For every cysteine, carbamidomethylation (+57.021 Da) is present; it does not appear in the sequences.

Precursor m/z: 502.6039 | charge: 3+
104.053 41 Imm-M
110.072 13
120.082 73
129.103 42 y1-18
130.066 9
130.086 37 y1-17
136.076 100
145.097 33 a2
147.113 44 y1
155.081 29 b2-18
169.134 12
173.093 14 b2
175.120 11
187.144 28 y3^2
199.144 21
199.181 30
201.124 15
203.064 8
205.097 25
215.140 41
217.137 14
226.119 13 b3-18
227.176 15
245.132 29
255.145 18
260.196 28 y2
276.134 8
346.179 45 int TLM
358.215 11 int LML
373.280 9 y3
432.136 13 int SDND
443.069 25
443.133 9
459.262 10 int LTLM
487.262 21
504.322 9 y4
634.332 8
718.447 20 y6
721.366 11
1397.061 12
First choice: ATASDNDLTLMLIK - 0.90
Molecular formula: C64H112N16O23S
Precursor error: +6.1 ppm
Share of listed intensity explained: 45%
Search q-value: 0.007
Protein match: Diguanylate cyclase (GGDEF) domain protein (FUT82_10850, A0A0B7GT23)
Position in protein: 321-334
Neutral mass: 1504.790 Da
Stretches of unproven order: A1-T2, A3-L8, T9-L10

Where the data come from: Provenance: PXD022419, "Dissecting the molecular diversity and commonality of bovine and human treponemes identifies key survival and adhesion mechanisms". Conditions of this sample: material: cell pellet. The proteins had been digested by trypsin. The spectra were recorded on Q Exactive.